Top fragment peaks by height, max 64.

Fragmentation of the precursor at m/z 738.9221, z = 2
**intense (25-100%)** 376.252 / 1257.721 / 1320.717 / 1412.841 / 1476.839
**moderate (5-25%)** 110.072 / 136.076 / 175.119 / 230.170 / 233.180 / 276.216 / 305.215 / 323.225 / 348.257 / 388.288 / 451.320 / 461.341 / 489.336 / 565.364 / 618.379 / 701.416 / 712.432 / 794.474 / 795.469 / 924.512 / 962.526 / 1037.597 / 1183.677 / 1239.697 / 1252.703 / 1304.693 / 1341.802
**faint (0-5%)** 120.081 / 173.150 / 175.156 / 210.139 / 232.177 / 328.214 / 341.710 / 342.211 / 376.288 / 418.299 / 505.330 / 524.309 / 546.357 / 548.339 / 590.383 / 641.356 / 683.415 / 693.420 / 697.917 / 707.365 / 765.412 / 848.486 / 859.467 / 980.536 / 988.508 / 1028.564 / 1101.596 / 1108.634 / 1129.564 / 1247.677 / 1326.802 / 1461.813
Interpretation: [+304.2071]-AIEM[+15.9949]FNK[+304.2071] (confident, 99%)
Mods: a TMTpro tag on the N-terminus, oxidation on M4 and a TMTpro tag on K7
Molecular formula: C54[13C]14H111N11[15N]4O18S
Calculated mass: 1475.8303 Da
Error: -0.5 ppm
Explained intensity: 37%
Bonds covered: 6 of 6
Taxon: Python bivittatus
Fragment ions: immonium F = 120.08, intact tag = 305.22, a1 = 348.26, b1 = 376.25, y1 = 451.32, a2 = 461.34, b2 = 489.34, y2-17 = 548.34, y2 = 565.36, a3 = 590.38, b3 = 618.38, b4-64 = 701.42, y3 = 712.43, b4 = 765.41, y4-64 = 795.47, b5-64 = 848.49, y4 = 859.47, y5-64 = 924.51, b6-64 = 962.53, y5 = 988.51, y6-64 = 1037.60, y6 = 1101.60, parent = 1476.84

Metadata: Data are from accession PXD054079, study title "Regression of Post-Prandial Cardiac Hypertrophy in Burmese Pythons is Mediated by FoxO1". The biological material was derived from Python bivittatus. The sample: material: heart ventricle tissue; mixed: pooled feeding timepoints (TMT multiplex). Proteins were digested with trypsin. Acquisition instrument: Q Exactive HF-X. These are deconvoluted peaks, so an ion of higher charge, the precursor included, can appear at its 1+ m/z.